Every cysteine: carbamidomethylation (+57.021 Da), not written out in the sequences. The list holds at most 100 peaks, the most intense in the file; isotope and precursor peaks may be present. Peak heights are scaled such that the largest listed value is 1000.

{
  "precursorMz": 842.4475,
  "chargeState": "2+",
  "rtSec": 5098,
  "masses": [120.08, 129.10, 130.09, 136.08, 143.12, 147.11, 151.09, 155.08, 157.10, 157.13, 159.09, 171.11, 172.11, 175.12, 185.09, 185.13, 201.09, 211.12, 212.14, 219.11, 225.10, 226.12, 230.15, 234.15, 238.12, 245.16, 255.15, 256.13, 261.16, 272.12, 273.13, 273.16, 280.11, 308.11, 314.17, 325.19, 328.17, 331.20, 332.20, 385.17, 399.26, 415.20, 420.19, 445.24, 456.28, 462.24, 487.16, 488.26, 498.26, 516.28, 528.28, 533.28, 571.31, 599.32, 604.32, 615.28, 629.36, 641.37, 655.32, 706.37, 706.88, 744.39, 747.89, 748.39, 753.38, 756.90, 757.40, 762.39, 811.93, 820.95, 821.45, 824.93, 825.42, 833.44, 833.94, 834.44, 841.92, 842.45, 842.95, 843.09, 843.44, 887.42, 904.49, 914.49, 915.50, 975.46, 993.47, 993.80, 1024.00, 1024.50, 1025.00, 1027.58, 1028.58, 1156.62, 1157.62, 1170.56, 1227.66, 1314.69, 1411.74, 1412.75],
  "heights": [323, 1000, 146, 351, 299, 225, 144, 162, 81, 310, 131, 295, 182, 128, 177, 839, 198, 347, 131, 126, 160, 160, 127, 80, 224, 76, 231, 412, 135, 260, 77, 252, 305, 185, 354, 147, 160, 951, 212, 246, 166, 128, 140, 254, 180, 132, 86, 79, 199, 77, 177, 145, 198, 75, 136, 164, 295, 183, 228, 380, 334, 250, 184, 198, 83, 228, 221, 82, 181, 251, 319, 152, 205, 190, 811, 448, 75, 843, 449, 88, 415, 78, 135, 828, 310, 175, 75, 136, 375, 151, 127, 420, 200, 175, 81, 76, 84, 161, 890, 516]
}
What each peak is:
147.11 → y1
234.15 → y2
331.20 → y3
445.24 → y4
516.28 → y5
629.36 → y6
744.39 → y7
914.49 → y9
1027.58 → y10
1156.62 → y11
1227.66 → y12
1314.69 → y13
1411.74 → y14
706.37 → y14++
756.90 → y15++
172.11 → b1
273.16 → b2
528.28 → b5
129.10 → y1-H2O
130.09 → y1-NH3
314.17 → y3-NH3
747.89 → y15-H2O++
748.39 → y15-NH3++
255.15 → b2-H2O
256.13 → b2-NH3
753.38 → b7-NH3
462.24 → b9-NH3++
245.16 → a2
833.44 → precursor-H2O++
833.94 → precursor-NH3++
842.45 → precursor++
143.12 → internal IG-CO
157.10 → internal PS-CO
157.13 → internal LA-CO
171.11 → internal IG
185.09 → internal PS
185.13 → internal LA
201.09 → internal AE
385.17 → internal PSAE
498.26 → internal PSAEI
332.20 → y3 iso1
706.88 → y14++ iso1
757.40 → y15++ iso1
834.44 → precursor-NH3++ iso1
842.95 → precursor++ iso1
915.50 → y9 iso1
1028.58 → y10 iso1
1157.62 → y11 iso1
1412.75 → y14 iso1
ID: [Carbamyl]-KTPSAEIGIDLANPSK
Match probability: 90%
Elemental formula: C72H122N20O26
Calculated monoisotopic mass: 1682.8839 Da
Error: -2.1 ppm
Share of listed intensity explained: 65%
Bonds covered: 14 of 15
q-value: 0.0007
Measured neutral mass: 1682.880 Da

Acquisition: The sample was taken from Nematostella vectensis. Digest: trypsin. The instrument was Q Exactive, and the fragmentation method was HCD.